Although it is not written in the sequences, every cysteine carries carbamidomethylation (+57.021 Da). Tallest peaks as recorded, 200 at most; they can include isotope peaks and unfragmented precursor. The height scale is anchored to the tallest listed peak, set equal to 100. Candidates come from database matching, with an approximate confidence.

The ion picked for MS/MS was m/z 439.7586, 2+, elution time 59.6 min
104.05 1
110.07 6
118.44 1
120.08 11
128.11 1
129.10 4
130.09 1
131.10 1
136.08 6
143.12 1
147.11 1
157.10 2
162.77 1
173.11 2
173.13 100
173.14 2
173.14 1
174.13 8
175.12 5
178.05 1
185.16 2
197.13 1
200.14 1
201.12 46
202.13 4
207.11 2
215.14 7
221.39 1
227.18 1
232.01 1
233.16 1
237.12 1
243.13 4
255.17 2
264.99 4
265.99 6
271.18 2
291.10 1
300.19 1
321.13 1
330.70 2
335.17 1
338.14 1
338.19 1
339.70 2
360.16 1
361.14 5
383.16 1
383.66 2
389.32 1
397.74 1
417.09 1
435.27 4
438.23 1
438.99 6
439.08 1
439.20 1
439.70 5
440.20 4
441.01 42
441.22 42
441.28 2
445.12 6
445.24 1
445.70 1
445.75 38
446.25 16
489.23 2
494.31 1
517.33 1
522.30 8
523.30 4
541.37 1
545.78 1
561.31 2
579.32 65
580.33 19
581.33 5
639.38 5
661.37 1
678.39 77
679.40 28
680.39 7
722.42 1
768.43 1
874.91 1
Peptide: SLVGSFIR
Reliability: high
Competing matches: none in contention
PTMs: none; Chemical formula: C40H67N11O11; Mass error: +0.6 ppm; Intensity explained: 60%; Bonds covered: 5 of 7; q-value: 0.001; Organism: Homo sapiens; Observed mass: 877.503 Da; Termini: one end was not made by the enzyme
Marked peaks: y1 at 175.12, y3 at 435.27, y4 at 522.30, y5 at 579.32, y6 at 678.39, y6^2+ at 339.70, b2 at 201.12, b3 at 300.19, y2-NH3 at 271.18, y5-H2O at 561.31, y6-NH3 at 661.37, y6-H2O^2+ at 330.70, a2 at 173.13, int(VG-CO) at 129.10, int(VG) at 157.10, immonium F at 120.08, a2 isotope at 174.13, b2 isotope at 202.13, y4 isotope at 523.30, y5 isotope at 580.33, y5 2nd isotope at 581.33, y6 isotope at 679.40

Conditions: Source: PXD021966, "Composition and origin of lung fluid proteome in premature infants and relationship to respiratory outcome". Sample origin: Homo sapiens. Recorded for this sample: material: tracheal aspirate; clinical group: intubated premature infant with lung injury. Digestion of the proteins employed trypsin. Fragmentation was carried out by HCD, with Q Exactive as the instrument.